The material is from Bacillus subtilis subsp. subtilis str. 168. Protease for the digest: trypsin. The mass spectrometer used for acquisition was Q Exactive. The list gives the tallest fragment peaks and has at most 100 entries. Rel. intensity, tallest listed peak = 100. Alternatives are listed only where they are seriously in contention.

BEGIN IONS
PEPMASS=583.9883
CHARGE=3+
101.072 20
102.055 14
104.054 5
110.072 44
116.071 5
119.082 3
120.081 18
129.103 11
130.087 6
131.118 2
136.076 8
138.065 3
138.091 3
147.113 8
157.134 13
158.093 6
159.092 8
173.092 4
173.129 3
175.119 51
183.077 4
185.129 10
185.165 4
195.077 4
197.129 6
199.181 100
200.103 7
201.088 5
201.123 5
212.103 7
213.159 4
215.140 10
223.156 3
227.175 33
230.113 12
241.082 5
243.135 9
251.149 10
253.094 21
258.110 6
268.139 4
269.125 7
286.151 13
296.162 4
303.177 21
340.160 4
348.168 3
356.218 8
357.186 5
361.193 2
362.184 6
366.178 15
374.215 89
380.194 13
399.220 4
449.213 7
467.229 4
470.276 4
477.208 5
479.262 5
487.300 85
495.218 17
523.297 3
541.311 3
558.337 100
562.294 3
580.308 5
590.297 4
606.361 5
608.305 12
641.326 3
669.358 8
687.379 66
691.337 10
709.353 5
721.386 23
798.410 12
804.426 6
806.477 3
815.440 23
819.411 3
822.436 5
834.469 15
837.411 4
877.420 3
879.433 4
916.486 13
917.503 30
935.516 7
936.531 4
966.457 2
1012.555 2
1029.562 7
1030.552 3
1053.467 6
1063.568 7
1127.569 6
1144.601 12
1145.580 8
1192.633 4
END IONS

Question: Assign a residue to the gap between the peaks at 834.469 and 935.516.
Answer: It works out to 101.047, which fits threonine (T) (residue mass 101.048).

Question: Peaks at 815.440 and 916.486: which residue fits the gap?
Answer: gap=101.046; residue=threonine (T); residue mass=101.048

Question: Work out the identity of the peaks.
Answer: imm(Q) (101.072), imm(E) (102.055), imm(H) (110.072), int(AL-CO) (157.134), y1-NH3 (158.093), int(EA-CO) (173.092), y1 (175.119), int(EA-H2O) (183.077), int(AL) (185.129), int(LT-H2O) (197.129), a2 (199.181), int(AQ) (200.103), int(EA) (201.088), int(TQ-H2O) (212.103), int(LT) (215.140), int(LH-CO) (223.156), b2 (227.175), int(TQ) (230.113), int(LE) (243.135), int(LH) (251.149), int(HD) (253.094), int(QE) (258.110), y2-NH3 (286.151), y2 (303.177), b3 (356.218), y3-NH3 (357.186), b6^2 (361.193), int(ELH-H2O) (362.184), int(LHD) (366.178), y3 (374.215), int(ELH) (380.194), y7-H2O^2 (399.220), y4-NH3 (470.276), int(LHDL) (479.262), y4 (487.300), int(ELHD) (495.218), y5-NH3 (541.311), y5 (558.337), b5 (606.361), y11^2 (641.326), y6-H2O (669.358), y6 (687.379), b6 (721.386), y7-NH3 (798.410), a7 (806.477), y7 (815.440), b7 (834.469), y8 (916.486), b8-H2O (917.503), b8 (935.516), y9-NH3 (1012.555), y9 (1029.562), b9 (1063.568), y10-NH3 (1127.569), y10 (1144.601), b10 (1192.633)

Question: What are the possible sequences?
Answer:
  LLELHDLTQEALAQR (99%)